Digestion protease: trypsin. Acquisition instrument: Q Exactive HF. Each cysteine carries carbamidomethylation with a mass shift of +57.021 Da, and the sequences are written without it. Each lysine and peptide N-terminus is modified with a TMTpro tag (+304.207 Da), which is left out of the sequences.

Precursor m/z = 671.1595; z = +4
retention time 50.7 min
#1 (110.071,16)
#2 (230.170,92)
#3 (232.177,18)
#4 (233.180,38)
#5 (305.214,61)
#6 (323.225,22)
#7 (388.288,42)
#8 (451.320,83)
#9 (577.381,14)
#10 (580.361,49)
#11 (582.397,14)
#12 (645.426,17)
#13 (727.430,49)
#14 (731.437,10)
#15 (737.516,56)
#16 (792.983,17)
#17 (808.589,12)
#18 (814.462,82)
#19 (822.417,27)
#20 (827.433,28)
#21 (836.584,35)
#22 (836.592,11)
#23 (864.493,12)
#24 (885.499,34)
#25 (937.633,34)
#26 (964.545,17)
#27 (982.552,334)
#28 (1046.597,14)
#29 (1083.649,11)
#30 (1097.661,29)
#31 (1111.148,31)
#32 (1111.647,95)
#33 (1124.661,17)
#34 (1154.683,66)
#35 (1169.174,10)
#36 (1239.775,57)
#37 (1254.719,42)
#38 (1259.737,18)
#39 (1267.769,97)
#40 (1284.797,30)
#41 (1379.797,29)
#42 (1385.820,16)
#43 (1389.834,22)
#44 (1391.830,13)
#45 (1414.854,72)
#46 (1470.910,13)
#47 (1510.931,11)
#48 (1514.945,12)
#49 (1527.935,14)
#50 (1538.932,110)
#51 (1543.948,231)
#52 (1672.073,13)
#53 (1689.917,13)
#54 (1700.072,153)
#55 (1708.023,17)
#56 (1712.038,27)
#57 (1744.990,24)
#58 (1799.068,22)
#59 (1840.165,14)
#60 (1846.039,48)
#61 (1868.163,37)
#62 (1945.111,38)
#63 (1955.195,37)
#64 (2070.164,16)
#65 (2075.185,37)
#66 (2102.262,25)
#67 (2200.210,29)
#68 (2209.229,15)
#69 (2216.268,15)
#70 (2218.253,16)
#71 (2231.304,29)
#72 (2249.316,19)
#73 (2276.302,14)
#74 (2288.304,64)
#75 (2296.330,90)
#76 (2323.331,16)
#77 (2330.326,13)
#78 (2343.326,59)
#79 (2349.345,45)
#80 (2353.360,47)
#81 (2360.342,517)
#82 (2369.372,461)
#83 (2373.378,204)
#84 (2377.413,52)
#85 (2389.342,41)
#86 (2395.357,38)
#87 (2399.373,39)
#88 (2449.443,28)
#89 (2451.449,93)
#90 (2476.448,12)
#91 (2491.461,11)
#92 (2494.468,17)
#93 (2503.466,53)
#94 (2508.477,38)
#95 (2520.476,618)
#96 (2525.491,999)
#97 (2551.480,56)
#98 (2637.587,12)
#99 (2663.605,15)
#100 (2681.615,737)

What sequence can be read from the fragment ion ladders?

The precursor, m/z 671.1595 with charge state 4+, has neutral mass 2680.609 Da.

y-ion series, C-terminus onward, starting at 19.018 (water plus a proton):
y1 451.320: +432.302 = K(+304.21)
y2 580.361: +129.041 = E
y3 727.430: +147.069 = F
y4 814.462: +87.032 = S
y5 885.499: +71.037 = A
y6 982.552: +97.053 = P
y7 1414.854: +432.302 = K(+304.21)
y8 1527.935: +113.081 = L/I
y10 1744.990: +217.055 = maybe C(+57.02) + G; order not shown
y11 1846.039: +101.049 = T
y12 1945.111: +99.072 = V
Taking the last y ion from MH+ leaves 736.51 = K(+304.21) with the terminal +304.21

Starting from a proton (1.007), the b series reads from the N-terminus:
b1 737.516: +736.509 = K(+304.21) with the terminal +304.21
b2 836.584: +99.068 = V
b3 937.633: +101.049 = T
b4 1097.661: +160.028 = C(+57.02)
b5 1154.683: +57.022 = G
b6 1267.769: +113.086 = L/I
b7 1700.072: +432.303 = K(+304.21)
b9 1868.163: +168.091 = maybe A + P; order not shown
b10 1955.195: +87.032 = S
b11 2102.262: +147.067 = F
b12 2231.304: +129.042 = E
Gap between the last b ion and the whole peptide (MH+, less water): 432.30 = K(+304.21)

KVTCGIKPASFEK matches; calculated mass 2680.609 Da. These steps cannot tell L from I.

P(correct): 0.99
Assigned peaks: 451.320: y1 +K | 580.361: y2 +E | 727.430: y3 +F | 814.462: y4 +S | 885.499: y5 +A | 982.552: y6 +P | 1414.854: y7 +K | 1527.935: y8 +I | 792.983: y9++ +G | 1744.990: y10 +C | 1846.039: y11 +T | 1945.111: y12 +V | 737.516: b1 +K | 836.584: b2 +V | 937.633: b3 +T | 1097.661: b4 +C | 1154.683: b5 +G | 1267.769: b6 +I | 1700.072: b7 +K | 1868.163: b9 +PA | 1955.195: b10 +S | 2102.262: b11 +F | 2231.304: b12 +E | 964.545: y6-H2O | 864.493: y10-NH3++ | 808.589: a2 | 1239.775: a6 | 1672.073: a7 | 1840.165: a9 | 2681.615: precursor | 305.214: intact tag